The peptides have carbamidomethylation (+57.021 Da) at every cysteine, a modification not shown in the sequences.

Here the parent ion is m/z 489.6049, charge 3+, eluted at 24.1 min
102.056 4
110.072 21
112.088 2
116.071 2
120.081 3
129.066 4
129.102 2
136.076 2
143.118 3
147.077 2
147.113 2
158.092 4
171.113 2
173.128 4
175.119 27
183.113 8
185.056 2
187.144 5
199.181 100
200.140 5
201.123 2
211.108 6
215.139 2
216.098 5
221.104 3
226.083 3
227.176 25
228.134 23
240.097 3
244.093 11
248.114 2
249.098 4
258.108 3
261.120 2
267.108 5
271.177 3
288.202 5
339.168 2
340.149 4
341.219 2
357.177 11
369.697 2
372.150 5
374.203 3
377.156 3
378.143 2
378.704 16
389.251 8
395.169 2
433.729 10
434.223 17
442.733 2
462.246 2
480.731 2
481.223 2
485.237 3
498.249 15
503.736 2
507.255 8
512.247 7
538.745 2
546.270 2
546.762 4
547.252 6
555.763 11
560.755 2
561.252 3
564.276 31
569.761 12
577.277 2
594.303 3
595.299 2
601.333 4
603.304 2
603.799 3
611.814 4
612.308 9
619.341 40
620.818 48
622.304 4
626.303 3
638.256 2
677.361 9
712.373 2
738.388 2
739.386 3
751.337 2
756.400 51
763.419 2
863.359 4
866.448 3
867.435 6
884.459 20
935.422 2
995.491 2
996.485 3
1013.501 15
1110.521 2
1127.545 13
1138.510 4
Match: IILNEQHETTIR
How sure: confident
Monoisotopic mass: 1465.7889 Da
Backbone bonds with an ion: 10 of 11
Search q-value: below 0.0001
Neutral mass: 1465.793 Da
Matched peaks:
- y1, 175.119
- y2, 288.202
- y3, 389.251
- y5, 619.341
- y6, 756.400
- y6(2+), 378.704
- y7, 884.459
- y7(2+), 442.733
- y8, 1013.501
- y8(2+), 507.255
- y9, 1127.545
- y9(2+), 564.276
- y10(2+), 620.818
- y11(2+), 677.361
- b2, 227.176
- y1-NH3, 158.092
- y2-NH3, 271.177
- y5-H2O, 601.333
- y6-H2O, 738.388
- y6-H2O(2+), 369.697
- y7-H2O, 866.448
- y7-NH3, 867.435
- y7-H2O(2+), 433.729
- y7-NH3(2+), 434.223
- y8-H2O, 995.491
- y8-H2O(2+), 498.249
- y9-NH3, 1110.521
- y9-NH3(2+), 555.763
- y10-H2O(2+), 611.814
- y10-NH3(2+), 612.308
- a2, 199.181
- TI-CO internal, 187.144
- LN-CO internal, 200.140
- TI internal, 215.139
- NE-CO internal, 216.098
- NE-H2O internal, 226.083
- LN internal, 228.134
- EQ-H2O internal, 240.097
- NE internal, 244.093
- HE-H2O internal, 249.098
- EQ internal, 258.108
- HE internal, 267.108
- LNE-H2O internal, 339.168
- ILN internal, 341.219
- LNE internal, 357.177
- NEQ internal, 372.150
- EQH-H2O internal, 377.156
- EQH internal, 395.169
- LNEQ internal, 485.237
- immonium E, 102.056
- immonium H, 110.072
- immonium R-NH3, 112.088

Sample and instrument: Protease for the digest: trypsin. MS/MS fragmentation: HCD.